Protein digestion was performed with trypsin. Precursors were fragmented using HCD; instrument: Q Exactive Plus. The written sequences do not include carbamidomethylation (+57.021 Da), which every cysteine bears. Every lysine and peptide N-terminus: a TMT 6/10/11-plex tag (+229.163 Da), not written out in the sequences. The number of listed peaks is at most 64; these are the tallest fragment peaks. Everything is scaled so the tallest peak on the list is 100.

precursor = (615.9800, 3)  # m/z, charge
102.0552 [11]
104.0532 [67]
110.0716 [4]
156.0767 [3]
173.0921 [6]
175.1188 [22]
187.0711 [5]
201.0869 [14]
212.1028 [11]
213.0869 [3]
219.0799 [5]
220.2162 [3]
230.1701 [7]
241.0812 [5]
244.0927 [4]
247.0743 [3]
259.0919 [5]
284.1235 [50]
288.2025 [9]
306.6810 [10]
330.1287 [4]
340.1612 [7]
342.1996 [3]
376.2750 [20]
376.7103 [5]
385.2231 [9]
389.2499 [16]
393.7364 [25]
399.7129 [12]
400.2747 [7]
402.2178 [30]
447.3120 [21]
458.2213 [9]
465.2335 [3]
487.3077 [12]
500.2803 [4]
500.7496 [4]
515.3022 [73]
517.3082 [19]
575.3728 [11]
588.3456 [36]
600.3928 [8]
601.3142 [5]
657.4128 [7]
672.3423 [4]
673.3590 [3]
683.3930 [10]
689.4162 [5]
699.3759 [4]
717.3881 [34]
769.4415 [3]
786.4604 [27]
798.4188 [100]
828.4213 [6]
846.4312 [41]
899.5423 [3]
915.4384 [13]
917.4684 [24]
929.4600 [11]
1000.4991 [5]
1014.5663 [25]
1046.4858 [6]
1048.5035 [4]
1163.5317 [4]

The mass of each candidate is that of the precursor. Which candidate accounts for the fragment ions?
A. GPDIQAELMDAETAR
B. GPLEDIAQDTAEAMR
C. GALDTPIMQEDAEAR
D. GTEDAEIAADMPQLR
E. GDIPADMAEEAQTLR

Option E.

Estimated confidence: 99%
Peak annotations: 102.0552: immonium E, 104.0532: immonium M, 173.0921: internal-AE-CO, 175.1188: y1, 187.0711: internal-AD, 201.0869: internal-AE, 219.0799: internal-DM-CO, 230.1701: whole tag, 241.0812: internal-EE-H2O, 247.0743: internal-DM, 259.0919: internal-EE, 284.1235: internal-PAD, 288.2025: y2, 330.1287: internal-AEE, 389.2499: y3, 402.2178: b2, 487.3077: a3, 500.2803: y4-NH3, 515.3022: b3, 517.3082: y4, 588.3456: y5, 683.3930: b5, 699.3759: y6-H2O, 717.3881: y6, 798.4188: b6, 828.4213: y7-H2O, 846.4312: y7, 917.4684: y8, 929.4600: b7, 1000.4991: b8, 1048.5035: y9, 1163.5317: y10